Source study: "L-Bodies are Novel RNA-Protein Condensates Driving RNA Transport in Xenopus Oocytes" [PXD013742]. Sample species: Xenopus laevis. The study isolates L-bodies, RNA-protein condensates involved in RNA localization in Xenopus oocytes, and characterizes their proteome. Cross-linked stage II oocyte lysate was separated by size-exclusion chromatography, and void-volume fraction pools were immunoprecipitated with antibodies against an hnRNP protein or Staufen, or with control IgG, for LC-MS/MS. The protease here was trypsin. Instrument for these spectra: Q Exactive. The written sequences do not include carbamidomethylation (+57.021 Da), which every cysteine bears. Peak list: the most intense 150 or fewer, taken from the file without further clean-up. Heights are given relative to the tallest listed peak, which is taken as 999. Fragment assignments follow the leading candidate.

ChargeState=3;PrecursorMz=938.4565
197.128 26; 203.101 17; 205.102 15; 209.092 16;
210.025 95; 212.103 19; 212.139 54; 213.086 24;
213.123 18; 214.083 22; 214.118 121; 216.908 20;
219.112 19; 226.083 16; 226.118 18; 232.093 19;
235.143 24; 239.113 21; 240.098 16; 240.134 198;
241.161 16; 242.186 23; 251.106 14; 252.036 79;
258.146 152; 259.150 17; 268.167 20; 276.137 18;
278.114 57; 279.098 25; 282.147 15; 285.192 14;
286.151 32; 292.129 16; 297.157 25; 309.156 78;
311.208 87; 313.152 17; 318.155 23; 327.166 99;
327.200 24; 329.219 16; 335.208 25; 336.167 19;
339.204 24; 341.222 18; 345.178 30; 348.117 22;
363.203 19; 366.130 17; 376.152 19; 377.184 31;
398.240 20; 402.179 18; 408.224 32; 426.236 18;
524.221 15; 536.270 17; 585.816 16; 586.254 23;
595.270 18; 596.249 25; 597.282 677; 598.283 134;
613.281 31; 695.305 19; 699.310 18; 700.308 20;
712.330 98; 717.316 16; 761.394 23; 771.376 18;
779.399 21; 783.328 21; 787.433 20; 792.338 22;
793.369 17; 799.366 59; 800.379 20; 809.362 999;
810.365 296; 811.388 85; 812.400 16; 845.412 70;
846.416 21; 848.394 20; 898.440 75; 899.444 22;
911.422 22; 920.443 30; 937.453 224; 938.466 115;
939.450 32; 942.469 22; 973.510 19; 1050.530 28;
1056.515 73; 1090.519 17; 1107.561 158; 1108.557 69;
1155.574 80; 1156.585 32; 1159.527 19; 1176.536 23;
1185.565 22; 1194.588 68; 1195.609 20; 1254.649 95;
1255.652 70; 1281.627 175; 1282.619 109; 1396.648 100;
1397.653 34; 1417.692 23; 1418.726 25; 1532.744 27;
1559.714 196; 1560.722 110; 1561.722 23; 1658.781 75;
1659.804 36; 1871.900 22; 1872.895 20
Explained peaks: internal PD at 213.086, internal SSG-H2O at 214.083, internal NV at 214.118, internal SSG at 232.093, internal TH at 239.113, b_3-H2O at 240.134, internal LK at 242.186, b_3 at 258.146, b_3 M+1 at 259.150, internal YN at 278.114, internal YD at 279.098, y_2-NH3 at 286.151, internal PTH-H2O at 318.155, internal PTH at 336.167, b_4-H2O at 339.204, internal GTVS at 345.178, internal YDS-H2O at 348.117, internal YDS at 366.130, internal PDY at 376.152, internal YNV at 377.184, internal THY at 402.179, b_5-H2O at 426.236, y_4 at 597.282, y_4 M+1 at 598.283, b_8-H2O at 761.394, b_8 at 779.399, y_6-NH3 at 792.338, y_6 at 809.362, y_6 M+1 at 810.365, y_7-NH3 at 920.443, b_9 at 942.469, y_8 at 1050.530, b_10 at 1056.515, y_9-NH3 at 1090.519, y_9 at 1107.561, y_9 M+1 at 1108.557, b_11 at 1155.574, b_11 M+1 at 1156.585, y_20^2 at 1185.565, y_10 at 1194.588, b_12 at 1254.649, b_12 M+1 at 1255.652, y_11 at 1281.627, y_12 at 1396.648, y_12 M+1 at 1397.653, b_13 at 1417.692, b_14 at 1532.744, y_13 at 1559.714, y_13 M+1 at 1560.722, y_13 M+2 at 1561.722, y_14 at 1658.781, y_16 at 1871.900, y_16 M+1 at 1872.895
Sequence: VGTVSPTHYNVVYDSSGLKPDYMQR
Match confidence: confident, 99%
Elemental formula: C124H189N33O40S
Theoretical neutral mass: 2812.3490 Da
Explained intensity: 66%
Bond coverage: 14 of 24
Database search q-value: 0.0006
Source protein: Piwi-like protein 1 (XELAEV_18014073mg, A0A974DSV2)
Residues: 797-821
Organism: Xenopus laevis
Observed mass: 2812.348 Da
Order taken from the database: V1-T3, V4-S5, P6-H8, L18-K19, P20-D21, Y22-R25